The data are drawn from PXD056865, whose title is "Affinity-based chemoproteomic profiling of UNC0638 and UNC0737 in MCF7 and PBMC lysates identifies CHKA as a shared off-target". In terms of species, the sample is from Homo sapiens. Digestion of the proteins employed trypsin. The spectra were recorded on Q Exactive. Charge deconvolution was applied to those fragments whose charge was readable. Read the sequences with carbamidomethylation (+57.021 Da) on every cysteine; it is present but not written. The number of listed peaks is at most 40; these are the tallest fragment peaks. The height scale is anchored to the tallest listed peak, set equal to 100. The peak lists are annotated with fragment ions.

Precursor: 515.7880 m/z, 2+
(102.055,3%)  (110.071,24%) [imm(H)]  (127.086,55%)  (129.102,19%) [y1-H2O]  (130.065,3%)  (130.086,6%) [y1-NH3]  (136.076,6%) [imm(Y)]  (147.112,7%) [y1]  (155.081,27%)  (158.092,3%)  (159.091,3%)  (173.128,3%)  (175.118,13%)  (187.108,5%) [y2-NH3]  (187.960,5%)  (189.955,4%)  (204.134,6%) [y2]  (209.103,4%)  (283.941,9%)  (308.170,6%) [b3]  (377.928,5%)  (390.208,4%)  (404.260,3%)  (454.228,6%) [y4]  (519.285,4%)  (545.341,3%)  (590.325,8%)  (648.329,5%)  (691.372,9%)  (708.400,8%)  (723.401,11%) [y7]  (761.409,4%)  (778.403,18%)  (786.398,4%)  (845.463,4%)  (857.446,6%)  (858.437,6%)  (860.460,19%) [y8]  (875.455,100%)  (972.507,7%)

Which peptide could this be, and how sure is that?
VAHGIVSYGK
Confidence: 0.99

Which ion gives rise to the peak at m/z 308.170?
The annotation at m/z 308.170 is b3, which stands for the first 3 residues (VAH), charge 1+.

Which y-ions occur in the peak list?
y1, y2, y4, y7 and y8.